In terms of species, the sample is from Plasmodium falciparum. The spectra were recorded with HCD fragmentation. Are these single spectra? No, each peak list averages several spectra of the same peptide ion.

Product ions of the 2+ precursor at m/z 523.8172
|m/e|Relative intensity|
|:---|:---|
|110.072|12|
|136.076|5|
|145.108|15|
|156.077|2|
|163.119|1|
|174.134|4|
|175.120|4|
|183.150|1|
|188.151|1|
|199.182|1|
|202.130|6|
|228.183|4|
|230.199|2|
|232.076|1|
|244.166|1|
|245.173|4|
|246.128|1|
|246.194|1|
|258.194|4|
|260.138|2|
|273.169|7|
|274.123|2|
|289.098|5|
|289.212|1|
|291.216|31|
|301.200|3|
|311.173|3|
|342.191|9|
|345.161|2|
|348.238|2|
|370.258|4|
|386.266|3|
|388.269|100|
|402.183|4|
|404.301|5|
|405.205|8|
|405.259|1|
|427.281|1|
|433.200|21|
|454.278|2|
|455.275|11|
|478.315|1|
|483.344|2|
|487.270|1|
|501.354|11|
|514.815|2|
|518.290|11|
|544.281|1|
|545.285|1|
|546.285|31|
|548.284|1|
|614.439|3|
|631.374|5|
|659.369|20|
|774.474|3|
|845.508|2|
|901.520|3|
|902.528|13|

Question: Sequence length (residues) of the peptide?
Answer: The peptide has 7 residues.

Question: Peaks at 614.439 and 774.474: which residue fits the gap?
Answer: The separation is 160.035, consistent with cysteine (C) with carbamidomethylation at residue mass 160.031.

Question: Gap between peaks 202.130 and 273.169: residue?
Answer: Observed 71.039, residue mass 71.037, matched to alanine (A).

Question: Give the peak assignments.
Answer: tag ion (145.108) | a1 (174.134) | b1 (202.130) | internal AC[Carbamidomethyl] (232.076) | a2 (245.173) | internal C[Carbamidomethyl]L-28 (246.128) | b2 (273.169) | internal C[Carbamidomethyl]L (274.123) | y1 (291.216) | internal AC[Carbamidomethyl]L (345.161) | y2-18 (370.258) | y2 (388.269) | a3 (405.205) | b3 (433.200) | y3-18 (483.344) | y3 (501.354) | precursor-18(2+) (514.815) | a4 (518.290) | b4 (546.285) | y4 (614.439) | a5 (631.374) | b5 (659.369) | y5 (774.474) | y6 (845.508)

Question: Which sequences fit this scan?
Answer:
1) [iTRAQ4plex]-GAC[Carbamidomethyl]LLPK[iTRAQ4plex] (99%)

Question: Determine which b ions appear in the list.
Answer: b1, b2, b3, b4 and b5.

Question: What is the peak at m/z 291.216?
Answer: At m/z 291.216 the ion is y1, which denotes the last residue (K), charge 1+.

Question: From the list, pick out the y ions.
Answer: y1, y2, y3, y4, y5 and y6.